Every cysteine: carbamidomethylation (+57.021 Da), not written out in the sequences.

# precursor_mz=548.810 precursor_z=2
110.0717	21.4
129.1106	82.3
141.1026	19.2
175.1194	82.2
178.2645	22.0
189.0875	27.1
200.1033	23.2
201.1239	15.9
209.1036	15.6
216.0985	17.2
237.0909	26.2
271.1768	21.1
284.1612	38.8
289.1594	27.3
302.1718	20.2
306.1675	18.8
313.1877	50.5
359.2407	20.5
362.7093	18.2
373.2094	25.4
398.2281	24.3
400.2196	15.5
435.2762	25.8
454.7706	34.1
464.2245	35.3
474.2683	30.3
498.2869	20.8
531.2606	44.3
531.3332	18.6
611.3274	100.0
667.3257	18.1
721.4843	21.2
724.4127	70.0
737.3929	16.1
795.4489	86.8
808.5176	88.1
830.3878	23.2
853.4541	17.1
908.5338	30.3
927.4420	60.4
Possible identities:
1. TSLALHDAIR (99%)
Modifications: none; Cleavages seen: 8 of 9; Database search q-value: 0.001; Species: Rhizobium etli; Measured neutral mass: 1095.605 Da; Cleavage: one end was not made by the enzyme
Matched peaks: 175.1194 (y1) | 359.2407 (y3) | 474.2683 (y4) | 611.3274 (y5) | 306.1675 (y5 2+) | 724.4127 (y6) | 362.7093 (y6 2+) | 795.4489 (y7) | 398.2281 (y7 2+) | 908.5338 (y8) | 454.7706 (y8 2+) | 498.2869 (y9 2+) | 189.0875 (b2) | 302.1718 (b3) | 373.2094 (b4) | 271.1768 (y2-NH3) | 284.1612 (b3-H2O) | 201.1239 (int SL) | 110.0717 (immonium H)

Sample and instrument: The biological material was derived from Rhizobium etli CFN 42. Sample conditions: strain: CFN42; material: free-living cells; setting: free-living culture; time: 6 h growth; medium: minimal medium with ammonium chloride and succinate. Enzymatic digestion was performed using trypsin. MS2 spectra: HCD, acquired on LTQ.